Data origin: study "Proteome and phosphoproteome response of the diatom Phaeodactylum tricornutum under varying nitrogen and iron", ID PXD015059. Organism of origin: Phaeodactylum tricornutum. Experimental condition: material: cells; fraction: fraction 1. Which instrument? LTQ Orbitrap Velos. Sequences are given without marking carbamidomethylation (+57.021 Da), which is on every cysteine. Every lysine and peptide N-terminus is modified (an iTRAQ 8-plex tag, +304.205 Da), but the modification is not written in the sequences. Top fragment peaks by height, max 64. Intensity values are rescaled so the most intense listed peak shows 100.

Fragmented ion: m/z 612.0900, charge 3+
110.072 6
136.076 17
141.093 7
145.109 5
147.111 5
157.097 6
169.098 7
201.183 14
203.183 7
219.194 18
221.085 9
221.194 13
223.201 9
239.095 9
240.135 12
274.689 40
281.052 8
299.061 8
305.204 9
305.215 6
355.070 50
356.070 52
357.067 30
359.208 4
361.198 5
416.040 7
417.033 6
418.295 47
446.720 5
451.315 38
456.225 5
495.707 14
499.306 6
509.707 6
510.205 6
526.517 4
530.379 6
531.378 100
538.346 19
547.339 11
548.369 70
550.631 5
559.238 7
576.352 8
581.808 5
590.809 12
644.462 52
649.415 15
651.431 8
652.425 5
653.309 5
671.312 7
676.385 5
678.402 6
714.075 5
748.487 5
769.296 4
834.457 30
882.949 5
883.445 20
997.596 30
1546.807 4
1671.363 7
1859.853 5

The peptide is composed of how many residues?
Number of residues: 8.

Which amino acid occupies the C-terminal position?
K, lysine.

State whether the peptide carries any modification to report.
No, none to report.

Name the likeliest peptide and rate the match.
1) ILIPPIKK (near certain, 99%)

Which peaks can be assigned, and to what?
305.22: cleaved tag; 418.30: b1; 451.32: y1; 531.38: b2; 644.46: b3

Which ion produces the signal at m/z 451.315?
m/z: 451.315 | Ion: y1 | Description: the last residue (K), charge 1+